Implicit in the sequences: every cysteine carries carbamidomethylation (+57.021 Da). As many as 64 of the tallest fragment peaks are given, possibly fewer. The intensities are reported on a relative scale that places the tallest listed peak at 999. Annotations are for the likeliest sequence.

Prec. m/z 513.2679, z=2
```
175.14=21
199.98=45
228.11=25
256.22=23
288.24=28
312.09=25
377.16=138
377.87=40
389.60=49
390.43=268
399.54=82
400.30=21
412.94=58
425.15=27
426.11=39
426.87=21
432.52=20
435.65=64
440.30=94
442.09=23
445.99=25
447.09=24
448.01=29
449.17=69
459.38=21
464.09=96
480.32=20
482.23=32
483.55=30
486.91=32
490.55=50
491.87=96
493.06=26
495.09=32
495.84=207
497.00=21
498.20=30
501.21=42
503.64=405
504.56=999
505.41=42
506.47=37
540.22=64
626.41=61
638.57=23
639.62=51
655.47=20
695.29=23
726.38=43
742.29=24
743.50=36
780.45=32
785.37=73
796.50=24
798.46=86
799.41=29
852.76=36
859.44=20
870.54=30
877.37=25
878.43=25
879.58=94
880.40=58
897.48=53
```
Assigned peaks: 399.54 is b(4) | 440.30 is b(8) 2+ | 480.32 is y(4)-H2O | 504.56 is parent-H2O 2+ | 780.45 is b(7) | 870.54 is y(8) | 879.58 is b(8) | 880.40 is b(8) M+1
Sequence: [+42.0106]-LSGVEDHVK - moderate
Measured neutral mass: 1024.521 Da

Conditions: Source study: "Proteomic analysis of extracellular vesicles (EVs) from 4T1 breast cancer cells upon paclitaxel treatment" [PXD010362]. Source organism: Mus musculus. Sample details: strain: 4T1; material: extracellular vesicles; treatment: vehicle (cremophor); time: 72 h; medium: EV-depleted medium with 5% FBS. MS used: LTQ Orbitrap Elite. The fragment scans are low resolution (about ±0.5 m/z).